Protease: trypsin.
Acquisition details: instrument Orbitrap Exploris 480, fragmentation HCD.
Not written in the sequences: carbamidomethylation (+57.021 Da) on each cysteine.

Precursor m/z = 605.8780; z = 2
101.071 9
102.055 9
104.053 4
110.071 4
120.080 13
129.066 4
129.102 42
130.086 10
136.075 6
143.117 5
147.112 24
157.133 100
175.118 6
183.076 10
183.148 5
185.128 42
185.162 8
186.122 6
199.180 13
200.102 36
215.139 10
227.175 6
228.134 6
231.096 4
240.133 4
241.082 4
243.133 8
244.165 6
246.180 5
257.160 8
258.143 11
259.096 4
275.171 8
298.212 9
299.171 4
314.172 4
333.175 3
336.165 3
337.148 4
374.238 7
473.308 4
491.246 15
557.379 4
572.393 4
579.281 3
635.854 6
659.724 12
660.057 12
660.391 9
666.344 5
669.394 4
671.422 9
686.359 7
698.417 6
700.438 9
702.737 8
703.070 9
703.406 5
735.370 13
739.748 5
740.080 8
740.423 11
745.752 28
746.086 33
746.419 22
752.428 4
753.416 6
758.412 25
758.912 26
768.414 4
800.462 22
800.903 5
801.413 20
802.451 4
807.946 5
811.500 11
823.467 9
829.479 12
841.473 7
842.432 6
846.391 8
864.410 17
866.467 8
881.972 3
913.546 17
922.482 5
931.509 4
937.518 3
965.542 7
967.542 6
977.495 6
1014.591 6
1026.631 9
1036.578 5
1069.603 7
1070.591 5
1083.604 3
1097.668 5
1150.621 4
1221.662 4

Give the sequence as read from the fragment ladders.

A precursor at m/z 605.8780 with charge 2+ means a neutral mass of 1209.741 Da.

The y series goes from the C-terminus, and its starting value is water plus a proton (19.018):
y1 175.118: +156.100 = R
y 557.379: +382.261 = an unassigned stretch
y 671.422: +114.043 = N
y 800.462: +129.040 = E
y 913.546: +113.084 = L/I
y 1026.631: +113.085 = L/I
y 1097.668: +71.037 = A
Last y -> MH+ (whole peptide): 113.08 = L/I

b series | from N-terminus | start H+ (1.007):
b2 185.128: +184.121 = possibly A + L/I
b3 298.212: +113.084 = L/I

The steps fix LALLEN<gap 382.261>R, where a mass stands for residues that they leave open. L is written for L/I.

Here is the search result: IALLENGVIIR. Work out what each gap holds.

GVII weighs 382.258, for the gap of 382.261.
The whole peptide comes to 1209.745 Da, against 1209.741 measured.

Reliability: 0.99
Peak labels: a2 at 157.133; b2 at 185.128; y7 at 800.462; y8 at 913.546; y6 at 671.422; imm E at 102.055; y9 at 1026.631; b3 at 298.212; y1 at 175.118; y10 at 1097.668; y5 at 557.379
Probable co-eluting peptide: GLKLEQATIEMLGTADK [z=3] - y1 at 147.112; y3 at 333.175; y5 at 491.246; b6 at 669.394; y7 at 735.370; b8 at 841.473; y8 at 864.410; y9 at 977.495; b10 at 1083.604